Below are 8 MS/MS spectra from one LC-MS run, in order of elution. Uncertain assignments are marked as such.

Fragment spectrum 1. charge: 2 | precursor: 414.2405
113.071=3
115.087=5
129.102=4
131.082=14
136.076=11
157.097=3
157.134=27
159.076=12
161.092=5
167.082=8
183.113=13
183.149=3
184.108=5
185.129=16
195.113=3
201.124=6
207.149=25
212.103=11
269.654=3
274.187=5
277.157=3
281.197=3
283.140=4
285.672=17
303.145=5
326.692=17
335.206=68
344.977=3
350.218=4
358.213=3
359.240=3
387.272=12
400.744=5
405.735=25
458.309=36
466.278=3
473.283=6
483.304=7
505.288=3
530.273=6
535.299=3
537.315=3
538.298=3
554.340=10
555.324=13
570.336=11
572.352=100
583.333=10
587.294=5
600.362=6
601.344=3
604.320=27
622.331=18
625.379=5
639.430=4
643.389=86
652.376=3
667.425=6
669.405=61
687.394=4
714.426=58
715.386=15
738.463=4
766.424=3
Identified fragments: 274.19: y2 +RV, 387.27: y3 +L, 458.31: y4 +A, 572.35: y5 +N, 669.41: y6 +P, 335.21: y6++, 159.08: b2 +AS, 555.32: y5-NH3, 652.38: y6-NH3, 326.69: y6-NH3++, 131.08: a2, 157.13: int(AL-CO), 184.11: int(PN-CO), 185.13: int(AL), 212.10: int(PN), 283.14: int(PNA)
Candidate peptides: {"ASPNALRV": "95%"}
Modified residues: none; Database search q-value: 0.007; Neutral mass: 826.466 Da

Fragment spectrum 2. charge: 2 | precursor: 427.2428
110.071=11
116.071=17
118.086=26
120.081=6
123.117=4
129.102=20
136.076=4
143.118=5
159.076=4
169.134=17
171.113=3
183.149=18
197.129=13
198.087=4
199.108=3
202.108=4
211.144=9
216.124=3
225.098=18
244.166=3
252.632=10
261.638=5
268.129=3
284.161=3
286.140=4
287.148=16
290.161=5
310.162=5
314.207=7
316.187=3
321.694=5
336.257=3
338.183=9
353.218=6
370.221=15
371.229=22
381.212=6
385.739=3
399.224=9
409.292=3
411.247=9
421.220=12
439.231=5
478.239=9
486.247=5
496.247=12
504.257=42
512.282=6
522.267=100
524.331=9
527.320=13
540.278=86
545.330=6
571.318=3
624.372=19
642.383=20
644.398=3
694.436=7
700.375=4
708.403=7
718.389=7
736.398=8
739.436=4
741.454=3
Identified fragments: 118.09: y1 +V, 314.21: y3 +PV, 225.10: b2 +HS, 338.18: b3 +L, 439.23: b4 +T, 540.28: b5 +T, 736.40: b7 +PV, 421.22: b4-H2O, 522.27: b5-H2O, 261.64: b5-H2O++, 310.16: b6-H2O++, 718.39: b7-H2O, 512.28: a5, 708.40: a7, 169.13: int(PV-CO), 171.11: int(TP-CO), 197.13: int(PV), 199.11: int(TP), 316.19: int(LTT), 399.22: int(TTPV), 110.07: immonium H
Candidate peptides: {"HSLTTPVV": "70%"}
Neutral mass: 852.471 Da

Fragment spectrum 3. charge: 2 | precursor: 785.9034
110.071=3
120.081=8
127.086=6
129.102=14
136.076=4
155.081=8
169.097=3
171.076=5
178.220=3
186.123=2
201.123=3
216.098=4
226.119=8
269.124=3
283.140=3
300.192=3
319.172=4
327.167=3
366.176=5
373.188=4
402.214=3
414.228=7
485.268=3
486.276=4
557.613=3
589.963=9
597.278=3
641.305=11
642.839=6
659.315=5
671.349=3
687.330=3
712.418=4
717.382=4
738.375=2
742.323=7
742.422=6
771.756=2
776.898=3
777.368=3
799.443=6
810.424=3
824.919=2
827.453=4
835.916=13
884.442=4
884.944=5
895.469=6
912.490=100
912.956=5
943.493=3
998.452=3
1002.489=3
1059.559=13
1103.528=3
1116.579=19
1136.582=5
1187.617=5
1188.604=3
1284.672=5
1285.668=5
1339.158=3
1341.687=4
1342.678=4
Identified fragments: no ion series assigned
Candidate peptides: no peptide assigned
Neutral mass: 1569.792 Da

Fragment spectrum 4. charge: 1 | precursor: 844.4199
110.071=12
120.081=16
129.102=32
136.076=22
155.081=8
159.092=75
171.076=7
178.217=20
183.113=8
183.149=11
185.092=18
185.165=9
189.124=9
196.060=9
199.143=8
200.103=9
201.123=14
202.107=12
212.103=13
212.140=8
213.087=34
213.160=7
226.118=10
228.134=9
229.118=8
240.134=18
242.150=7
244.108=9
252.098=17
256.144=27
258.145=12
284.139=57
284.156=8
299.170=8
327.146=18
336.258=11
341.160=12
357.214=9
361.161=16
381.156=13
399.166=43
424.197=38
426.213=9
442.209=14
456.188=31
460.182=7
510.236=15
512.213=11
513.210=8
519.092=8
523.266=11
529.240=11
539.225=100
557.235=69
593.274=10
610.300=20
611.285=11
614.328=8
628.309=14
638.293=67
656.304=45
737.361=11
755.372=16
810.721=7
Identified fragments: 189.12: y2 +VA, 213.09: b2 +DP, 399.17: b3 +W, 456.19: b4 +G, 557.24: b5 +T, 656.30: b6 +V, 755.37: b7 +V, 614.33: y6-H2O, 539.23: b5-H2O, 638.29: b6-H2O, 737.36: b7-H2O, 185.09: a2, 529.24: a5, 628.31: a6, 183.11: int(TV-H2O), 199.14: int(VV), 201.12: int(TV), 240.13: int(GTV-H2O), 244.11: int(WG), 256.14: int(PW-CO), 258.15: int(GTV), 284.14: int(PW), 341.16: int(PWG), 357.21: int(GTVV), 442.21: int(PWGT), 159.09: immonium W
Candidate peptides: {"DPWGTVVA": "95%"}
Modified residues: none; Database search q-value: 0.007; Neutral mass: 843.413 Da

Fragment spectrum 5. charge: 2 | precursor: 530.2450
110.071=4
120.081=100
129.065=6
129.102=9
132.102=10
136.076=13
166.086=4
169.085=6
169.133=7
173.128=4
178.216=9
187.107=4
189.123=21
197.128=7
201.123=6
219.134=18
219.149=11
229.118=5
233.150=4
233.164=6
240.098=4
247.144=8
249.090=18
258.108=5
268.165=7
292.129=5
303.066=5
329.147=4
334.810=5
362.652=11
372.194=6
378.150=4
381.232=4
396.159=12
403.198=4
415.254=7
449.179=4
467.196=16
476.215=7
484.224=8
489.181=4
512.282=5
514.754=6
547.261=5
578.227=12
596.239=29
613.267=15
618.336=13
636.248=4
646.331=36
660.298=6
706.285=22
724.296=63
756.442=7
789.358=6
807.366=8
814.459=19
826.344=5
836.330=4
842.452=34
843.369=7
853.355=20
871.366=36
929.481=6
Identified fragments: 189.12: y2 +VA, 249.09: b2 +M(ox)T, 396.16: b3 +F, 467.20: b4 +A, 596.24: b5 +E, 724.30: b6 +Q, 871.37: b7 +F, 378.15: b3-H2O, 403.20: b4-CH4SO, 578.23: b5-H2O, 660.30: b6-CH4SO, 706.29: b6-H2O, 807.37: b7-CH4SO, 853.36: b7-H2O, 843.37: a7, 219.15: int(FV-CO), 240.10: int(EQ-H2O), 247.14: int(FV), 258.11: int(EQ), 329.15: int(AEQ), 476.22: int(FAEQ), 120.08: immonium F
Candidate peptides: {"M(ox)TFAEQFVA": "98%"}
Modified residues: oxidation on M1; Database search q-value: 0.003; Neutral mass: 1058.475 Da

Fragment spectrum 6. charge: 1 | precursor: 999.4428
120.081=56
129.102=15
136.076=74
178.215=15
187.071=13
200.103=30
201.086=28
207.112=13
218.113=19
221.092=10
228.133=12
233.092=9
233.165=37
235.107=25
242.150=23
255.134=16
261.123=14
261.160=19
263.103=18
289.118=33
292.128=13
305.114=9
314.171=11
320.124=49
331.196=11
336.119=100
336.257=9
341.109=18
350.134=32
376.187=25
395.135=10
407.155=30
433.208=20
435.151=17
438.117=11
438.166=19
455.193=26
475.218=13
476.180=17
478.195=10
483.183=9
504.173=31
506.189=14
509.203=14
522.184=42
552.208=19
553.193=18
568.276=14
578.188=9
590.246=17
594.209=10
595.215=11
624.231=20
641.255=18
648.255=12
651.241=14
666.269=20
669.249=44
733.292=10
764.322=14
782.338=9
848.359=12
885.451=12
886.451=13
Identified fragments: 218.11: y2 +QA, 331.20: y3 +L, 187.07: b2 +DA, 350.13: b3 +Y, 407.16: b4 +G, 522.18: b5 +D, 669.25: b6 +F, 782.34: b7 +L, 200.10: y2-H2O, 504.17: b5-H2O, 651.24: b6-H2O, 764.32: b7-H2O, 641.26: a6, 292.13: int(AYG), 320.12: int(GDF), 336.12: int(YGD), 376.19: int(DFL), 433.21: int(GDFL), 483.18: int(YGDF), 120.08: immonium F, 136.08: immonium Y
Candidate peptides: {"DAYGDFLQA": "95%"}
Modified residues: none; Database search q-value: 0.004; Neutral mass: 998.436 Da

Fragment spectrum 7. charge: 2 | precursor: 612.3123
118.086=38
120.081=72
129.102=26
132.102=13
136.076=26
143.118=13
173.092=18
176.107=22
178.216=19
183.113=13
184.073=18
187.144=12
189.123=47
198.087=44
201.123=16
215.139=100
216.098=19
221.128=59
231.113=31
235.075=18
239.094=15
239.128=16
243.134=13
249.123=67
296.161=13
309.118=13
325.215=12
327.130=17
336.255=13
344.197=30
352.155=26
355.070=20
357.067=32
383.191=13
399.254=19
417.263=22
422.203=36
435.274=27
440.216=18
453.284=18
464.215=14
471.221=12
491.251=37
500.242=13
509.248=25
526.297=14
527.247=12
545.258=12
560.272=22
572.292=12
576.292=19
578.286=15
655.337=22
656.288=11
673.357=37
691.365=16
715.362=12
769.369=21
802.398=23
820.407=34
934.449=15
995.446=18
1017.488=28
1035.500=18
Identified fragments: 118.09: y1 +V, 189.12: y2 +A, 249.12: b2 +FT, 491.25: b4 +IE, 578.29: b5 +S, 691.37: b6 +L, 820.41: b7 +E, 934.45: b8 +N, 1035.50: b9 +T, 715.36: y7-H2O, 231.11: b2-H2O, 344.20: b3-H2O, 560.27: b5-H2O, 673.36: b6-H2O, 802.40: b7-H2O, 1017.49: b9-H2O, 221.13: a2, 120.08: immonium F
Candidate peptides: {"FTIESLENTAV": "99%"}
Modified residues: none; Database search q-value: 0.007; Neutral mass: 1222.610 Da

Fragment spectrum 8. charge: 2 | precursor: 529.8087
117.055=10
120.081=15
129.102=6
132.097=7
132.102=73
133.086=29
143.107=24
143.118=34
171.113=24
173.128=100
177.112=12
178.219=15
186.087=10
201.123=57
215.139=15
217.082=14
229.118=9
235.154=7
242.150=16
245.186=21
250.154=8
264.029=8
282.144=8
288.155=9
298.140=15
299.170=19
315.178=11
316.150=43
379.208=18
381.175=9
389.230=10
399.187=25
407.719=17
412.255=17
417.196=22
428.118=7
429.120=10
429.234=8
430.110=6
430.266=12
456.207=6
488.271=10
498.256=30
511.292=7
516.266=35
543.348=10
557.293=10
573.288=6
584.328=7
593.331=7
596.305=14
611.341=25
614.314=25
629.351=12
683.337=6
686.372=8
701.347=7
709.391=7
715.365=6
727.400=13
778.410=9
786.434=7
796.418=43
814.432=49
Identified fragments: 132.10: y1 +L, 245.19: y2 +L, 430.27: y4 +QG, 543.35: y5 +I, 201.12: b2 +TV, 288.16: b3 +S, 417.20: b4 +E, 516.27: b5 +V, 629.35: b6 +I, 814.43: b8 +QG, 412.26: y4-H2O, 399.19: b4-H2O, 498.26: b5-H2O, 611.34: b6-H2O, 796.42: b8-H2O, 173.13: a2, 488.27: a5, 786.43: a8, 143.12: int(GL-CO), 171.11: int(GL), 186.09: int(QG), 217.08: int(SE), 229.12: int(EV), 242.15: int(IQ), 298.14: int(VSE-H2O), 299.17: int(IQG), 316.15: int(VSE), 429.23: int(SEVI)
Candidate peptides: {"TVSEVIQGLL": "98%"}
Modified residues: none; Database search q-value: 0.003; Neutral mass: 1057.603 Da

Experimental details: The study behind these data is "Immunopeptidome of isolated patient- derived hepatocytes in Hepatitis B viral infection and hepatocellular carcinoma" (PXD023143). Organism(s): Homo sapiens. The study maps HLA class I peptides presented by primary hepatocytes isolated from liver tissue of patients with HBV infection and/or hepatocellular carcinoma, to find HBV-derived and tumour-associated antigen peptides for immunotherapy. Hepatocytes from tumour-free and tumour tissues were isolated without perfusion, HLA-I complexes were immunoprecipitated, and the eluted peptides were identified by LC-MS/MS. Conditions of this sample: extract: HLA-I bound peptides (immunoprecipitation). The spectra come from peptides that were not subjected to protease digestion. Spectra were recorded on Orbitrap Fusion Lumos using HCD fragmentation.